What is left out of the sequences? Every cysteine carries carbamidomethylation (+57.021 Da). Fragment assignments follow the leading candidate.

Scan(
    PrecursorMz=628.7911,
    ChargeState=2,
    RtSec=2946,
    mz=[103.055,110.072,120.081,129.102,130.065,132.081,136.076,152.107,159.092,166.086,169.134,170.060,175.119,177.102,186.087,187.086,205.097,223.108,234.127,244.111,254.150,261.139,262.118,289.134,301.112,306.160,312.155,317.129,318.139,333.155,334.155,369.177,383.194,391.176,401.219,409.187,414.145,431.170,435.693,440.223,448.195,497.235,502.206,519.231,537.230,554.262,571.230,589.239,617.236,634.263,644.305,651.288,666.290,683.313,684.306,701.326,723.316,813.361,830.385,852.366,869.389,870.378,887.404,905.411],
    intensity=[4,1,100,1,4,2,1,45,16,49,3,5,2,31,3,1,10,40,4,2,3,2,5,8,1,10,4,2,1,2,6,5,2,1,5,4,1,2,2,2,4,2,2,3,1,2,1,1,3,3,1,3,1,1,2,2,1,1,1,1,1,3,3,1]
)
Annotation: y1 +F at 166.086 | y2 +G at 223.108 | b2 +WF at 334.155 | b3 +N at 448.195 | b4 +A at 519.231 | b5 +D at 634.263 | b6 +K[Crotonyl] at 830.385 | b7 +G at 887.404 | y2-H2O at 205.097 | y4-H2O at 409.187 | y8-H2O at 905.411 | b3-NH3 at 431.170 | b4-NH3 at 502.206 | b5-NH3 at 617.236 | b6-NH3 at 813.361 | b7-H2O at 869.389 | b7-NH3 at 870.378 | b7-NH3++ at 435.693 | a2 at 306.160 | NA internal at 186.087 | K[Crotonyl]G internal at 254.150 | FN internal at 262.118 | NAD internal at 301.112 | DK[Crotonyl] internal at 312.155 | FNA internal at 333.155 | DK[Crotonyl]G internal at 369.177 | ADK[Crotonyl] internal at 383.194 | K[Crotonyl]GF internal at 401.219 | NADK[Crotonyl] internal at 497.235 | immonium F at 120.081 | immonium W at 159.092
Suggested sequence: WFNADK[Crotonyl]GFGF (confidence 90%)
PTMs: crotonylation on K6
Precursor error: +1.1 ppm
Cleavages seen: 8 of 9
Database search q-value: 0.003
Neutral mass: 1255.568 Da
Cleavage: one end was not made by the enzyme
Order not fixed by the main ion series: W1-F2

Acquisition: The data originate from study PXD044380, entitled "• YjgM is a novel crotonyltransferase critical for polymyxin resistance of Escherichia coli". Organism: Escherichia coli. Recorded for this sample: material: whole-cell protein; genotype: wild type; extract: crotonyl-lysine peptide enrichment. The digestion used trypsin. Instrument: Q Exactive (fragmentation by HCD).